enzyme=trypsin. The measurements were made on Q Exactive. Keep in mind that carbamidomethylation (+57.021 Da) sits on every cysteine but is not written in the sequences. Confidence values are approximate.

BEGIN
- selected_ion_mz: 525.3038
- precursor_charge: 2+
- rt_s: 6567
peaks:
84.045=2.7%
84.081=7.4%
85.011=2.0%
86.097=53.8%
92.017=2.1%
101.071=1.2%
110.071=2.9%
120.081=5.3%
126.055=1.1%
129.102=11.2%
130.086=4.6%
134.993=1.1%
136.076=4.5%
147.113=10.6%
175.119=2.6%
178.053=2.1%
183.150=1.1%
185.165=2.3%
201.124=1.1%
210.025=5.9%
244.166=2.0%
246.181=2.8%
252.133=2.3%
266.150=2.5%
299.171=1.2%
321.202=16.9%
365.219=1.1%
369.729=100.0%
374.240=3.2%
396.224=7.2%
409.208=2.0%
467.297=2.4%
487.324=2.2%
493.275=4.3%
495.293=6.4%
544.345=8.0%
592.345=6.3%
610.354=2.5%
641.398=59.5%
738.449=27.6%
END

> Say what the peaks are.
mz,ion
147.113,y1+ +K
246.181,y2+ +V
374.240,y3+ +Q
487.324,y4+ +L
544.345,y5+ +G
641.398,y6+ +P
321.202,y6++
738.449,y7+ +P
369.729,y7++
409.208,b4+
129.102,y1-H2O+
130.086,y1-NH3+
84.045,a1+
201.124,int SL
252.133,int PPG
299.171,int GLQ
365.219,int LPPG
396.224,int PGLQ
493.275,int PPGLQ
495.293,int PGLQV
592.345,int PPGLQV
84.081,imm(K-NH3)
86.097,imm(L/I)
101.071,imm(Q)

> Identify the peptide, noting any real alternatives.
[-17.0265]-QSLPPGLQVK [99%]

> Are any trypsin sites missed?
None present.

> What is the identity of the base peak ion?
Ion y7++ is the peak at m/z 369.729: the last 7 residues (PPGLQVK), charge 2+.